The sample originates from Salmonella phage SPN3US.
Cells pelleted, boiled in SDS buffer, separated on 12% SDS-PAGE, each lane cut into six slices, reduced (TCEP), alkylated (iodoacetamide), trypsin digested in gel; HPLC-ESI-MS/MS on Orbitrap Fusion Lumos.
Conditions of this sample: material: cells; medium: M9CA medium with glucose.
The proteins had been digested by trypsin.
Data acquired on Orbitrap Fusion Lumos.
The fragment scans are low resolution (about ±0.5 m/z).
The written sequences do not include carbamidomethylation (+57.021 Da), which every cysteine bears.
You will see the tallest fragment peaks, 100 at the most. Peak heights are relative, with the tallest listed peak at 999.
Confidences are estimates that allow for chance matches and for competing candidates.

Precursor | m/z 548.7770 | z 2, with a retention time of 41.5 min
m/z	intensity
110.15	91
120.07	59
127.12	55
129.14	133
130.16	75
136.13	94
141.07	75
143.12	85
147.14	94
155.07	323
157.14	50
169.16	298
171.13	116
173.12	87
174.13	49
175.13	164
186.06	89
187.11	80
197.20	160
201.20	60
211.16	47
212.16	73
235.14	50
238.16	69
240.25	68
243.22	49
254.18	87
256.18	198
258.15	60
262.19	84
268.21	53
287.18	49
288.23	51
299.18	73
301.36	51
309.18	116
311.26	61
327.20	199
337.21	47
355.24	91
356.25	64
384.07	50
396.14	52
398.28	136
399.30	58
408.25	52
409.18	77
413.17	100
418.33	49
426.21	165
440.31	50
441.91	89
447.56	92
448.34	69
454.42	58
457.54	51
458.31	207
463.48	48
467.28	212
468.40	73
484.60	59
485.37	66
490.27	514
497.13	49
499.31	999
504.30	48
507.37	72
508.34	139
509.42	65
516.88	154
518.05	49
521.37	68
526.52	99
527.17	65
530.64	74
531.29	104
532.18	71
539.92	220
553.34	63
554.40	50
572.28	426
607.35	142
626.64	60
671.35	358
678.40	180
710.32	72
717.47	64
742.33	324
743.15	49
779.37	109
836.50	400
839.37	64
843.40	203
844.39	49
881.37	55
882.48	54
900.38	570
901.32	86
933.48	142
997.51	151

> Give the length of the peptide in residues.
Peptide length = 10 residues.

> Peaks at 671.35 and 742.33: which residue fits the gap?
Here the gap is 70.98, a match for alanine (A) with its residue mass of 71.04.

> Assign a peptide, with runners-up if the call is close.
{"VPGTAVYM[+15.9949]SR": "99%"}

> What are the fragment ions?
y1	175.13
y2	262.19
y3	409.18
y4	572.28
y5	671.35
y6	742.33
y7	843.40
y8	900.38
y9	997.51
y9 2+	499.31
b2	197.20
b3	254.18
b4	355.24
b5	426.21
y1-H2O	157.14
y9-H2O 2+	490.27
b4-H2O	337.21
b5-H2O	408.25
b6-H2O	507.37
a2	169.16
a4	327.20
a5	398.28
p-H2O 2+	539.92
imm Y	136.13
y6 isotope	743.15
y7 isotope	844.39
y8 isotope	901.32

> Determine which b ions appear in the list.
b2, b3, b4 and b5.

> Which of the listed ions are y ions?
y1, y2, y3, y4, y5, y6, y7, y8 and y9.

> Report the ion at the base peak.
The signal at m/z 499.31 is annotated y9 2+: the last 9 residues (PGTAVYMSR), charge 2+.

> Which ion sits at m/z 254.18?
At m/z 254.18 the ion is b3, which denotes the first 3 residues (VPG), charge 1+.